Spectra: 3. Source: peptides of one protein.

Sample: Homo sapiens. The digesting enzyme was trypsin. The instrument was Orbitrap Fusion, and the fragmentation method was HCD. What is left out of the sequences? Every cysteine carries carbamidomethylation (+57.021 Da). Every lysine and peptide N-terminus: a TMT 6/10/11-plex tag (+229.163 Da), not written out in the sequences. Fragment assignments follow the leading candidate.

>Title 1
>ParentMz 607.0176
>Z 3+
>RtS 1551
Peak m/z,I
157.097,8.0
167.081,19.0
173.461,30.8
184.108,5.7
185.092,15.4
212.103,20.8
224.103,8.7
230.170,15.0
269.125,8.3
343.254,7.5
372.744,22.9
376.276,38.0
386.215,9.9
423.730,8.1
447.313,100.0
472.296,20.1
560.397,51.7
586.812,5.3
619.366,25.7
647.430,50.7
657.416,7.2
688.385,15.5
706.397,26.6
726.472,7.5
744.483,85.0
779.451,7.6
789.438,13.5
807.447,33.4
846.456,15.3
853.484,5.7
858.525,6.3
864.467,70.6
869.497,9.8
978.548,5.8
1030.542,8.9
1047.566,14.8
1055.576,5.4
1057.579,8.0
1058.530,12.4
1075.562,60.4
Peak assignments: 376.276 is y1 | 447.313 is y2 | 560.397 is y3 | 647.430 is y4 | 744.483 is y5 | 372.744 is y5²⁺ | 858.525 is y6 | 343.254 is b1 | 472.296 is b2 | 619.366 is b3 | 706.397 is b4 | 807.447 is b5 | 864.467 is b6 | 1075.562 is b8 | 726.472 is y5-H2O | 688.385 is b4-H2O | 789.438 is b5-H2O | 846.456 is b6-H2O | 1058.530 is b8-NH3 | 779.451 is a5 | 1047.566 is a8 | 157.097 is int PS-CO | 167.081 is int PS-H2O | 184.108 is int PN-CO | 185.092 is int PS | 212.103 is int PN | 269.125 is int GPN | 230.170 is cleaved tag
Rank 1: LEFSTGPNPSIAK [near certain]

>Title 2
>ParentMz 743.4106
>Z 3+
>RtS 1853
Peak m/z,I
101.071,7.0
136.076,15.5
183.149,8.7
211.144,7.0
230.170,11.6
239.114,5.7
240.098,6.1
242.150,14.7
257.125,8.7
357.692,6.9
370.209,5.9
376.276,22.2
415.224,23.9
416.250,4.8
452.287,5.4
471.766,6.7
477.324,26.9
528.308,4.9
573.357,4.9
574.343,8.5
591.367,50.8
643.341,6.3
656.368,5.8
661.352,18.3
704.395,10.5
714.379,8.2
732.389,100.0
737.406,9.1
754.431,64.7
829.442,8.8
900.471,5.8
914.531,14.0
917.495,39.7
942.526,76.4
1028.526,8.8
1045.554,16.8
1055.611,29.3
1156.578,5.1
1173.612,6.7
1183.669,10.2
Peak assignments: 376.276 is y1 | 477.324 is y2 | 591.367 is y3 | 754.431 is y4 | 917.495 is y5 | 1045.554 is y6 | 1173.612 is y7 | 416.250 is b1 | 661.352 is b4 | 732.389 is b5 | 829.442 is b6 | 942.526 is b7 | 1055.611 is b8 | 1183.669 is b9 | 573.357 is y3-H2O | 574.343 is y3-NH3 | 900.471 is y5-NH3 | 1028.526 is y6-NH3 | 1156.578 is y7-NH3 | 643.341 is b4-H2O | 714.379 is b5-H2O | 704.395 is a5 | 914.531 is a7 | 737.406 is prec-H2O³⁺ | 183.149 is int PI-CO | 211.144 is int PI | 242.150 is int LQ | 257.125 is int QQ | 370.209 is int LQQ | 452.287 is int PILQ | 101.071 is Q immonium | 136.076 is Y immonium | 230.170 is cleaved tag
Rank 1: WTGSAPILQQYYNTK [near certain]

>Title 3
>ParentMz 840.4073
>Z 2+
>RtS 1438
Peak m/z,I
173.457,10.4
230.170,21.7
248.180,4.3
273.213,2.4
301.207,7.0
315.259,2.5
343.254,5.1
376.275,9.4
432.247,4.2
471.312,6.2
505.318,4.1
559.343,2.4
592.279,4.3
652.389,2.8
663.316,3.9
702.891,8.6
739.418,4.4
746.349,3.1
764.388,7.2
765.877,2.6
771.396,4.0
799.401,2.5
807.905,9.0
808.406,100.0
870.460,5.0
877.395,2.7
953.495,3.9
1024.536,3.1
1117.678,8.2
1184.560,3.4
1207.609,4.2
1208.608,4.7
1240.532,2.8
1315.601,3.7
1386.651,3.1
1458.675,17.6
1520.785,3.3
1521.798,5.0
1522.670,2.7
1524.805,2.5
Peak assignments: 376.275 is y1 | 505.318 is y2 | 652.389 is y3 | 739.418 is y4 | 870.460 is y5 | 301.207 is b1 | 432.247 is b2 | 592.279 is b3 | 663.316 is b4 | 953.495 is y6-CH4SO | 1024.536 is y7-CH4SO | 1184.560 is y8-CH4SO | 1315.601 is y9-CH4SO | 746.349 is b5-CH4SO | 877.395 is b6-CH4SO | 1240.532 is b9-CH4SO | 273.213 is a1 | 808.406 is prec-CH4SO²⁺ | 230.170 is cleaved tag
Rank 1: AMCAM[+15.9949]MSFEK [very likely]

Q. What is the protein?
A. Protein-glutamine gamma-glutamyltransferase 4 (TGM4, P49221).

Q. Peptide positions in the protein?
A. LEFSTGPNPSIAK (60-72), AMCAMMSFEK (215-224), WTGSAPILQQYYNTK (246-260).

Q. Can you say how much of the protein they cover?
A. 6% of the protein: 38 of 684 residues.